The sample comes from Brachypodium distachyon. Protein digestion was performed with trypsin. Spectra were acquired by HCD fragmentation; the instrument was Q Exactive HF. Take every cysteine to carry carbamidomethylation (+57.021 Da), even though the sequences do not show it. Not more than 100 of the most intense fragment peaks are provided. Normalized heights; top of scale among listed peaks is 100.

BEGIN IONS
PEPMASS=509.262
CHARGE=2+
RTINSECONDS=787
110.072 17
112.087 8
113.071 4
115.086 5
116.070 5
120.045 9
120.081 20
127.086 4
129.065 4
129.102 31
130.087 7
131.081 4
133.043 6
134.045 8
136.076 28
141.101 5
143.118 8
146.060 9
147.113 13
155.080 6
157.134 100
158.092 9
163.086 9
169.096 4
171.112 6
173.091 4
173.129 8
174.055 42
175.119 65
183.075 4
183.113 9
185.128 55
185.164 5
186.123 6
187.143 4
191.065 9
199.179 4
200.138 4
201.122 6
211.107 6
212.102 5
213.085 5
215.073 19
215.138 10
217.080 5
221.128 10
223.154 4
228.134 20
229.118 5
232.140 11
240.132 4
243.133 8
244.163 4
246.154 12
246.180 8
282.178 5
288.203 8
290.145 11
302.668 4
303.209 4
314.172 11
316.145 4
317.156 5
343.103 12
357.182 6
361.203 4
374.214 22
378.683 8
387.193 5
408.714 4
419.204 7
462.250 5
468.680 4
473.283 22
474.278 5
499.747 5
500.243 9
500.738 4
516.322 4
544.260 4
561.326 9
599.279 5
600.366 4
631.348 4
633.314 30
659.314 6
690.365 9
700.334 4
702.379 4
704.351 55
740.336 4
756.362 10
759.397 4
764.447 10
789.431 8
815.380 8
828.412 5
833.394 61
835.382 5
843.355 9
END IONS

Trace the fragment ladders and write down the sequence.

The neutral mass calculated from the precursor m/z 509.262 and charge 2+ is 1016.509 Da.

Here is the y series, read from the C-terminus and starting from water plus a proton (19.018):
y1 175.119: +156.101 = R
y2 246.154: +71.035 = A
y3 374.214: +128.060 = Q
y4 473.283: +99.069 = V
y5 633.314: +160.031 = C(+57.02)
y6 704.351: +71.037 = A
y7 833.394: +129.043 = E
What remains between the final y ion and the whole peptide (MH+)? 184.12 = a gap (could be A + L/I, in either order)

From the N-terminus, the b series, with one proton (1.007) as its origin:
b2 185.128: +184.121 = a gap (could be A + L/I, in either order)
b3 314.172: +129.044 = E

These singly charged ions give only part of the sequence: {184.121}EACVQAR.

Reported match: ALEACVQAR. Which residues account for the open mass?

AL weighs 184.121, for the gap of 184.121.
Total: 1016.507 Da calculated, 1016.509 Da from the precursor.

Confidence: confident
Fragment annotation: 157.134 [a2+] | 175.119 [y1+] | 833.394 [y7+] | 704.351 [y6+] | 185.128 [b2+] | 633.314 [y5+] | 473.283 [y4+] | 374.214 [y3+] | 228.134 [int VQ] | 246.154 [y2+] | 314.172 [b3+] | 215.138 [int LE-CO] | 158.092 [y1-NH3+] | 815.380 [y7-H2O+] | 112.087 [imm R-NH3] | 243.133 [int LE] | 133.043 [imm C(cam)] | 200.138 [int VQ-CO]